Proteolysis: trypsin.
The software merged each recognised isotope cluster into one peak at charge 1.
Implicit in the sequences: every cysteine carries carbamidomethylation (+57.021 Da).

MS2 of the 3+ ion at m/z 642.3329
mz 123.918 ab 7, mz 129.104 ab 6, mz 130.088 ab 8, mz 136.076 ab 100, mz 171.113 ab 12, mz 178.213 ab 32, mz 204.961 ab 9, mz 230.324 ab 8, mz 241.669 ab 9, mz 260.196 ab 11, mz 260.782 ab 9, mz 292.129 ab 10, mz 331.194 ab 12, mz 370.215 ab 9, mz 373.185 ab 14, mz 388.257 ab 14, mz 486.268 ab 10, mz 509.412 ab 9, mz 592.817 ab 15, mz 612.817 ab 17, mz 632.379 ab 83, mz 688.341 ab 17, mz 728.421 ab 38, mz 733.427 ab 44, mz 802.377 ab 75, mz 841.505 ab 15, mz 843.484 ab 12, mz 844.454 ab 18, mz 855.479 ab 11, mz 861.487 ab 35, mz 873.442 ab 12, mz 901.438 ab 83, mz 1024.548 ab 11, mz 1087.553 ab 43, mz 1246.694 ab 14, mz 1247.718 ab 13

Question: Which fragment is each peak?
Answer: 260.196 is y2 +LK, 388.257 is y4 +GA, 632.379 is y6 +PF, 733.427 is y7 +T, 861.487 is y8 +Q, 1024.548 is y9 +Y, 688.341 is b6, 802.377 is b7 +N, 901.438 is b8 +V, 129.104 is y1-H2O, 130.088 is y1-NH3, 843.484 is y8-H2O, 844.454 is y8-NH3, 292.129 is internal-YQ, 136.076 is imm Y

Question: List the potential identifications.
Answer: {"KGEMIENVYQTPFGALK": 0.99}